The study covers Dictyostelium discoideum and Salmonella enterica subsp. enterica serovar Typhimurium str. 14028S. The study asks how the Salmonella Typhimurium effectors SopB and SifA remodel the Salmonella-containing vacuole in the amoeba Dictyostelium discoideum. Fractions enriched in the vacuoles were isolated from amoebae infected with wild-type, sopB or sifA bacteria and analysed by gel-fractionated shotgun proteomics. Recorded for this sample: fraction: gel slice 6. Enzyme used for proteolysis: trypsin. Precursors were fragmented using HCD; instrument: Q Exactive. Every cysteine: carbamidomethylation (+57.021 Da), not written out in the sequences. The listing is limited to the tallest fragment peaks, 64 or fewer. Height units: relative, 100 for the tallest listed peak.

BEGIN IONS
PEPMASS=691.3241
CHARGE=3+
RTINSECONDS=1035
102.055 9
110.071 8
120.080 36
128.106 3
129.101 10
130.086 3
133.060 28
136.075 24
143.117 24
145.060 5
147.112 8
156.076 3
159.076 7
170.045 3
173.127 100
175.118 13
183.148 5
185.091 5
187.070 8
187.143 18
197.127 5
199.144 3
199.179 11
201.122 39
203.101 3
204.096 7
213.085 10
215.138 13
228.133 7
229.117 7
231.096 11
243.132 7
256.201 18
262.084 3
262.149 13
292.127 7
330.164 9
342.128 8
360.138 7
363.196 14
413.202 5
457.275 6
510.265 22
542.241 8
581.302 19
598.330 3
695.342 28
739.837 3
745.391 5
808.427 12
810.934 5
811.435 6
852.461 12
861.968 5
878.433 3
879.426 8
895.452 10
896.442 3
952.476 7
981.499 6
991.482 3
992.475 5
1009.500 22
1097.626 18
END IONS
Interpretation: SIETEIENM[+15.9949]GGSLNAFTSR [0.99]
Calculated monoisotopic mass: 2070.9528 Da | From protein: Mitochondrial-processing peptidase subunit beta (mppB, Q4W6B5) | Location: 96-114 | Organism: Dictyostelium discoideum | Observed mass: 2070.950 Da | Termini: one end was not made by the enzyme | Residues the ladder does not order: S1-I2, T4-M9
What each peak is:
175.118  y1
262.149  y2
363.196  y3
510.265  y4
581.302  y5
695.342  y6
808.427  y7
895.452  y8
952.476  y9
1009.500  y10
201.122  b2
330.164  b3
878.433  y8-NH3
991.482  y10-H2O
992.475  y10-NH3
413.202  b4-H2O
542.241  b5-H2O
173.127  a2
145.060  int(GS)
203.101  int(ET-CO)
213.085  int(ET-H2O)
215.138  int(IE-CO)
228.133  int(LN)
231.096  int(ET)
243.132  int(IE)
262.084  int(NM[+15.9949])
342.128  int(ETE-H2O)
360.138  int(ETE)
102.055  imm(E)
120.080  imm(F)